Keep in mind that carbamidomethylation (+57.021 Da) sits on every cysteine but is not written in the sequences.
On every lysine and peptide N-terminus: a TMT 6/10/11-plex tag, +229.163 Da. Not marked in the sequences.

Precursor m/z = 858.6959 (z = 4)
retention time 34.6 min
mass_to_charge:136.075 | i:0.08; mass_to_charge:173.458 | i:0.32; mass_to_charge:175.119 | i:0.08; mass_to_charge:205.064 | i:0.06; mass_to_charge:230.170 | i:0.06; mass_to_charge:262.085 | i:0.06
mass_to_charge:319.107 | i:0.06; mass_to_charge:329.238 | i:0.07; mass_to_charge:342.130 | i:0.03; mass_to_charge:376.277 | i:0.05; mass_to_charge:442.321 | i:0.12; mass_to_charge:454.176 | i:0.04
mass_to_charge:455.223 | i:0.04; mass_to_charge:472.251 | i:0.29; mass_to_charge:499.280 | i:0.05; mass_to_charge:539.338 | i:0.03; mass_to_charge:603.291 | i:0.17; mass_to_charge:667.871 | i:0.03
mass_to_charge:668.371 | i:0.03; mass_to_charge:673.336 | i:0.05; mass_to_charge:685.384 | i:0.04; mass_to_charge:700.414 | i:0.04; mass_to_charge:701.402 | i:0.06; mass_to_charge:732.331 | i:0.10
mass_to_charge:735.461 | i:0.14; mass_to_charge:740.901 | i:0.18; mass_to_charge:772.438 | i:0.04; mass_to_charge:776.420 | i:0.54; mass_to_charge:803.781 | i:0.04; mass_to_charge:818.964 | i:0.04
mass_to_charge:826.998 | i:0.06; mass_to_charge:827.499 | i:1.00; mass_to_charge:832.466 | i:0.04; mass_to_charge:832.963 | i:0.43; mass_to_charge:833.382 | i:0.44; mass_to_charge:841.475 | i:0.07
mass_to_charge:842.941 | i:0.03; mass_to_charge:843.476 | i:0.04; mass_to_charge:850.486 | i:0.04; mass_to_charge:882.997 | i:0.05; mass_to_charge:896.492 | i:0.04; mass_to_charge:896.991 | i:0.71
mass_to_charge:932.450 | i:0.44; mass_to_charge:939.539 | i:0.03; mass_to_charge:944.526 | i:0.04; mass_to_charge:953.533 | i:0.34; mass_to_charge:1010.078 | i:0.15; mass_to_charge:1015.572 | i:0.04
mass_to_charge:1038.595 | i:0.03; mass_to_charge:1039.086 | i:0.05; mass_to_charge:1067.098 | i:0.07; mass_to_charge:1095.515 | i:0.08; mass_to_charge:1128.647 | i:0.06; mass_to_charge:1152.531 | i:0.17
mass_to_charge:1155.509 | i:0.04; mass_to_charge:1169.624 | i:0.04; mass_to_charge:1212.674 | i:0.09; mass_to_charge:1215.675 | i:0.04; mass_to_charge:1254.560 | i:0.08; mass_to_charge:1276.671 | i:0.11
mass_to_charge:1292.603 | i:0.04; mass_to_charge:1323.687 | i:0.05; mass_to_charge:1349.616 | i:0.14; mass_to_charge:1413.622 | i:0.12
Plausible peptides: {"LAASEAATAISHQAIQILGGM[Oxidation]GYVTEMPAER": "99%"}
Modifications: oxidation on M21
Elemental formula: C145[13C]4H244N39[15N]O48S2
Monoisotopic mass: 3430.7428 Da
Share of listed intensity explained: 64%
Cleavages seen: 22 of 30
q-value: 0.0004
Source protein: Short-chain specific acyl-CoA dehydrogenase, mitochondrial (ACADS, P16219)
Protein positions: 350-380
Neutral mass: 3430.754 Da
Order taken from the database: L1-E5, A9-I10, H12-Q13, P28-E30
Peak annotations: 175.119: y1, 472.251: y4, 603.291: y5, 732.331: y6, 833.382: y7, 932.450: y8, 1095.515: y9, 1152.531: y10, 1413.622: y13, 701.402: b5, 772.438: b6, 843.476: b7, 944.526: b8, 1128.647: b10, 1215.675: b11, 740.901: b13²⁺, 776.420: b14²⁺, 832.963: b15²⁺, 896.991: b16²⁺, 953.533: b17²⁺, 1010.078: b18²⁺, 1038.595: b19²⁺, 1067.098: b20²⁺, 455.223: y4-NH3, 1349.616: y13-CH4SO, 667.871: b12-H2O²⁺, 205.064: GM[Oxidation] internal, 262.085: GGM[Oxidation] internal, 319.107: GGM[Oxidation]G internal, 136.075: immonium Y, 230.170: tag ion, 668.371: b12-H2O²⁺ 13C

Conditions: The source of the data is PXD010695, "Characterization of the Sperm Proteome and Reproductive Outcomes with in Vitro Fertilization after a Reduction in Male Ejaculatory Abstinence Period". Sample source (organism): Homo sapiens. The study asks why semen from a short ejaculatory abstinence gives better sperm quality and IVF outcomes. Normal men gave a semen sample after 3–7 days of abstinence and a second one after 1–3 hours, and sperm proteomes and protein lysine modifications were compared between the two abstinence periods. Experimental condition: material: sperm from semen; clinical group: normal. Protease used: trypsin. Acquisition details: instrument Orbitrap Fusion, fragmentation HCD.